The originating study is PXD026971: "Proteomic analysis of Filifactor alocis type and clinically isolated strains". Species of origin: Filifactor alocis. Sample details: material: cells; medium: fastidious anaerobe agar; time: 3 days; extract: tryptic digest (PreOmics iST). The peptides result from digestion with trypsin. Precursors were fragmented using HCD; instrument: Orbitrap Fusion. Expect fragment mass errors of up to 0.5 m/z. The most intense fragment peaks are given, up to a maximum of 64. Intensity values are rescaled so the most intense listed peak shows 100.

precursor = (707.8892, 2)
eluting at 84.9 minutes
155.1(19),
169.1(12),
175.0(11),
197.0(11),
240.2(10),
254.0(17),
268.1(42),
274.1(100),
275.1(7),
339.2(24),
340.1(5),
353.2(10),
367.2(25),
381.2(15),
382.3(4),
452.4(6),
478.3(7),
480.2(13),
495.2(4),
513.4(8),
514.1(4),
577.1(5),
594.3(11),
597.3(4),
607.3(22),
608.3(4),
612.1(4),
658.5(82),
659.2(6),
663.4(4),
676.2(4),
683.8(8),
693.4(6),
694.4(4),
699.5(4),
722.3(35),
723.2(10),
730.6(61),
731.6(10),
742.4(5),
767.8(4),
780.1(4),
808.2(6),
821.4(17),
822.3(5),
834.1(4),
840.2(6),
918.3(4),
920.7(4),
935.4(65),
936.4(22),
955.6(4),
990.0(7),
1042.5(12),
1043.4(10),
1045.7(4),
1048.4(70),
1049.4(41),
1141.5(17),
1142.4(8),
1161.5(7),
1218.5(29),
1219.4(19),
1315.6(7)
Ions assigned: 274.1: y2 | 658.5: y12 2+ | 1048.4: y9 | 935.4: y8 | 1049.4: y9 isotope | 722.3: y6 | 1218.5: y11 | 367.2: b4 | 339.2: a4 | 607.3: y5 | 936.4: y8 isotope | 1219.4: y11 isotope | 821.4: y7 | 1141.5: b11 | 254.0: b3 | 480.2: b5 | 169.1: a2 | 594.3: b6 | 197.0: b2 | 175.0: y1 | 723.2: y6 isotope | 1142.4: b11 isotope | 1161.5: y10 | 1315.6: y12 | 808.2: b8 | 693.4: b7 | 452.4: a5 | 822.3: y7 isotope | 955.6: b9 | 918.3: y8-NH3 | 608.3: y5 isotope
Best match: VPGIINVDFADVR [secure]
Calculated monoisotopic mass: 1413.7616 Da | Mass error: +1.6 ppm | Matched intensity: 70% | Cleavages seen: 11 of 12 | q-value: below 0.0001 | Species: Filifactor alocis